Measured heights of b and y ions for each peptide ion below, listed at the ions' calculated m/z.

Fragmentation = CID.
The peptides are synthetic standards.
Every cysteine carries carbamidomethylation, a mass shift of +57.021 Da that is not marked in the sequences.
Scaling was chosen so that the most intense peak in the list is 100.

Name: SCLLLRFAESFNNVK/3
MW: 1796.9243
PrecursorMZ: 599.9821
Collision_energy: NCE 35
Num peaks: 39
246.181 1 y2+
248.070 12 b2+
311.171 1 y5++
354.687 2 y6++
360.224 1 y3+
361.154 9 b3+
372.215 6 b6++
419.209 1 y7++
445.749 7 b7++
454.727 1 y8++
474.238 13 b4+
474.267 13 y4+
481.268 19 b8++
528.261 1 y9++
545.789 16 b9++
587.322 3 b5+
589.305 10 b10++
606.312 5 y10++
621.336 9 y5+
662.840 37 b11++
662.854 37 y11++
708.367 20 y6+
719.396 54 y12++
719.861 54 b12++
743.423 3 b6+
775.938 100 y13++
776.882 17 b13++
826.417 6 b14++
837.410 23 y7+
855.953 1 y14++
890.492 2 b7+
908.447 3 y8+
961.529 4 b8+
1055.516 3 y9+
1090.571 1 b9+
1177.603 1 b10+
1211.617 1 y10+
1324.672 1 b11+
1324.701 1 y11+

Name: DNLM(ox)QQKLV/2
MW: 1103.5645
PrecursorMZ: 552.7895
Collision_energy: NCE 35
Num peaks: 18
230.077 2 b2+
231.170 6 y2+
244.166 1 y4++
308.195 1 y5++
343.161 2 b3+
359.265 5 y3+
438.255 33 y7++
487.324 4 y4+
490.197 5 b4+
494.250 100 b8++
615.382 4 y5+
618.255 3 b5+
746.314 10 b6+
762.418 5 y6+
874.409 21 b7+
875.502 11 y7+
987.493 8 b8+
989.545 1 y8+

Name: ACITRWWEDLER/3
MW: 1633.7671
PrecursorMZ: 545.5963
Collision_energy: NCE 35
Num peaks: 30
175.119 7 y1+
209.126 1 y3++
232.075 16 b2+
266.640 1 y4++
301.658 1 b5++
304.162 3 y2+
331.161 1 y5++
345.159 4 b3+
394.697 3 b6++
417.246 5 y3+
424.201 3 y6++
446.207 4 b4+
487.737 11 b7++
517.241 17 y7++
532.273 16 y4+
552.258 1 b8++
595.291 5 y8++
602.308 2 b5+
609.772 2 b9++
645.815 39 y9++
661.315 12 y5+
666.314 2 b10++
702.357 100 y10++
730.835 2 b11++
782.372 3 y11++
788.387 2 b6+
847.394 6 y6+
974.466 1 b7+
1033.474 1 y7+
1218.536 1 b9+

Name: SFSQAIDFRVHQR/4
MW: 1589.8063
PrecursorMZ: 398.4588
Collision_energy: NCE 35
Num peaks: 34
147.417 1 y3+++
152.092 1 y2++
175.119 1 y1+
180.440 1 y4+++
220.622 1 y3++
232.474 1 y5+++
235.108 14 b2+
270.156 1 y4++
281.496 26 y6+++
319.839 2 y7+++
322.140 1 b3+
357.533 4 y8+++
381.212 4 y9+++
421.741 14 y6++
423.899 2 y10+++
430.219 1 b11+++
440.236 1 y3+
450.198 1 b4+
452.909 100 y11+++
479.254 29 y7++
501.932 5 y12+++
521.235 5 b5+
535.796 10 y8++
539.305 1 y4+
571.315 18 y9++
576.296 1 b10++
634.320 1 b6+
635.344 1 y10++
678.860 1 y11++
695.406 1 y5+
749.346 1 b7+
752.394 1 y12++
842.474 1 y6+
896.415 1 b8+

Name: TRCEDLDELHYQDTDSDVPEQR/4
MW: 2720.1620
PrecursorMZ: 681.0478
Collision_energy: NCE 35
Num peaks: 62
258.156 1 b2+
265.140 18 y4++
274.118 1 b4++
303.178 3 y2+
314.674 3 y5++
331.632 1 b5++
372.188 1 y6++
388.174 1 b6++
415.704 1 y7++
418.187 1 b3+
423.856 1 b10+++
432.220 3 y3+
445.687 1 b7++
473.217 1 y8++
510.209 1 b8++
529.273 100 y4+
530.566 26 y13+++
547.229 1 b4+
559.239 3 b13+++
566.751 1 b9++
568.260 1 y14+++
581.255 1 y10++
592.921 2 b14+++
628.341 5 y5+
631.264 4 b15+++
635.280 2 b10++
645.284 1 y11++
649.617 2 y16+++
660.274 9 b16+++
662.256 3 b5+
725.654 17 y18+++
731.639 34 b18+++
743.368 3 y6+
763.990 3 b19+++
768.668 1 y19+++
775.340 1 b6+
780.841 9 b12++
795.345 1 y13++
830.400 2 y7+
838.354 3 b13++
849.691 1 b21+++
874.045 1 y21+++
888.878 7 b14++
890.367 3 b7+
916.408 1 y15++
945.427 1 y8+
946.392 11 b15++
973.922 1 y16++
989.908 3 b16++
1019.410 1 b8+
1030.464 1 y17++
1046.475 1 y9+
1047.421 89 b17++
1087.977 8 y18++
1096.955 29 b18++
1132.494 1 b9+
1145.482 1 b19++
1161.502 1 y10+
1232.514 1 y20++
1274.032 1 b21++
1289.560 1 y11+
1432.616 1 b11+

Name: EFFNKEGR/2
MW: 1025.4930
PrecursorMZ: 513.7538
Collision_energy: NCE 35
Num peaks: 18
175.119 5 y1+
232.140 79 y2+
245.143 2 y4++
277.118 18 b2+
302.164 8 y5++
361.183 46 y3+
375.698 75 y6++
424.187 3 b3+
426.698 1 b7++
449.233 100 y7++
489.278 29 y4+
538.230 3 b4+
603.321 40 y5+
666.325 5 b5+
750.389 54 y6+
795.367 37 b6+
852.389 5 b7+
897.458 1 y7+

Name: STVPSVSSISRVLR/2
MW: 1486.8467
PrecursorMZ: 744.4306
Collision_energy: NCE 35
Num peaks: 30
288.155 5 b3+
288.203 5 y2+
385.208 2 b4+
387.271 5 y3+
415.764 2 y7++
459.280 4 y8++
472.240 2 b5+
508.814 4 y9++
543.373 5 y4+
551.299 3 b11++
552.330 5 y10++
571.309 14 b6+
600.833 100 b12++
600.857 100 y11++
630.405 9 y5+
650.391 19 y12++
657.375 4 b13++
658.341 4 b7+
830.521 4 y7+
858.457 4 b9+
917.553 7 y8+
945.489 1 b10+
1016.621 3 y9+
1101.590 5 b11+
1103.653 5 y10+
1200.658 20 b12+
1200.706 20 y11+
1299.774 1 y12+
1313.742 36 b13+
1400.822 1 y13+

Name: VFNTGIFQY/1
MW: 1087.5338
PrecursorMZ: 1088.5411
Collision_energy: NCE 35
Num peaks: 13
310.140 1 y2+
361.187 2 b3+
457.208 16 y3+
462.235 4 b4+
519.256 10 b5+
570.292 15 y4+
627.314 11 y5+
632.340 65 b6+
728.361 38 y6+
779.409 44 b7+
842.404 37 y7+
907.467 100 b8+
989.473 4 y8+

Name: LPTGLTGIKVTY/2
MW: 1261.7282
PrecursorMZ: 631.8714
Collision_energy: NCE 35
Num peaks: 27
182.081 5 y1+
211.144 6 b2+
283.129 42 y2+
312.192 8 b3+
369.213 19 b4+
382.197 5 y3+
391.226 1 y7++
441.276 2 b9++
447.768 1 y8++
482.297 45 b5+
490.811 19 b10++
510.292 40 y4+
541.334 43 b11++
575.329 100 y11++
583.345 20 b6+
623.376 20 y5+
640.366 15 b7+
680.398 40 y6+
753.451 46 b8+
781.445 68 y7+
881.545 29 b9+
894.529 12 y8+
951.551 23 y9+
980.614 61 b10+
1052.599 27 y10+
1081.662 21 b11+
1149.651 5 y11+

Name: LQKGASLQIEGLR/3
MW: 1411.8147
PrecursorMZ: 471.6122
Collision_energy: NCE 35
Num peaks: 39
144.605 1 y2++
173.116 2 y3++
175.119 9 y1+
185.626 1 b3++
214.137 1 b4++
237.637 1 y4++
242.150 14 b2+
249.655 1 b5++
288.203 3 y2+
293.171 1 b6++
294.179 15 y5++
345.224 56 y3+
349.713 19 b7++
358.208 18 y6++
370.245 6 b3+
413.743 69 b8++
414.751 11 y7++
427.266 2 b4+
458.267 7 y8++
474.267 3 y4+
493.785 1 y9++
498.303 7 b5+
522.296 2 y10++
534.806 17 b10++
585.336 15 b6+
586.343 40 y11++
587.351 100 y5+
619.859 2 b12++
650.373 7 y12++
698.420 28 b7+
715.410 19 y6+
826.478 19 b8+
828.494 2 y7+
915.526 1 y8+
939.562 1 b9+
986.563 1 y9+
1043.584 1 y10+
1125.626 1 b11+
1171.679 1 y11+